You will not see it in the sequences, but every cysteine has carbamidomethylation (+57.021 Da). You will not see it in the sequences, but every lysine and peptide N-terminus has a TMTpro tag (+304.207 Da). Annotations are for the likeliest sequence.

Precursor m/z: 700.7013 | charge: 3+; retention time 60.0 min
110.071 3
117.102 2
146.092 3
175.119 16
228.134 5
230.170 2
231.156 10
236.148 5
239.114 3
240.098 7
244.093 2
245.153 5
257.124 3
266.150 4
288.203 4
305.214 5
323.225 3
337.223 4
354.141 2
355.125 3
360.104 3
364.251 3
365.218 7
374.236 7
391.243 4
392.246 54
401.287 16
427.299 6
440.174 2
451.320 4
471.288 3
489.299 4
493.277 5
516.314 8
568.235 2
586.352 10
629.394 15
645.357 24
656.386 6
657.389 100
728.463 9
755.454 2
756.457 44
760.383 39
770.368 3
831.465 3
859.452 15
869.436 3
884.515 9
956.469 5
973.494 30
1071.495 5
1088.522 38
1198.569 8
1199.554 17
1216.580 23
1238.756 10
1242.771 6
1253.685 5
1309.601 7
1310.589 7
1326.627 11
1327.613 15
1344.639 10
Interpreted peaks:
175.119 y1
228.134 internal VQ
244.093 internal QD
257.124 internal QQ
266.150 internal PPA
288.203 y2
305.214 intact tag
360.104 internal DED
364.251 a1
365.218 internal PPAV
392.246 b1
401.287 y3
471.288 b2-H2O
489.299 b2
493.277 internal PPAVQ
516.314 y4
586.352 b3
629.394 a4
645.357 y5
657.389 b4
728.463 a5
756.457 b5
760.383 y6
859.452 y7
884.515 b6
956.469 y8-NH3
973.494 y8
1071.495 y9-NH3
1088.522 y9
1198.569 y10-H2O
1199.554 y10-NH3
1216.580 y10
1326.627 y11-H2O
1327.613 y11-NH3
1344.639 y11
Proposed peptides: {"SPPAVQQDNVDEDLIR": 0.99}
PTMs: only the fixed ones
Formula: C83[13C]7H147N23[15N]2O32
Precursor mass error: +0.1 ppm
Bond coverage: 15 of 15
From protein: Ubiquitin-like modifier-activating enzyme 1 (Uba1, Q5U300)
Location: 369-384
Species: Rattus norvegicus
Neutral mass: 2099.082 Da
Residues the ladder does not order: none

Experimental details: Sample from Rattus norvegicus. Sample conditions: material: hippocampus; time: aged (70 weeks old at start); tmt mix: ethanol gavage and water gavage rats; fraction: 10. Protein digestion was performed with trypsin. Instrument for these spectra: Q Exactive HF.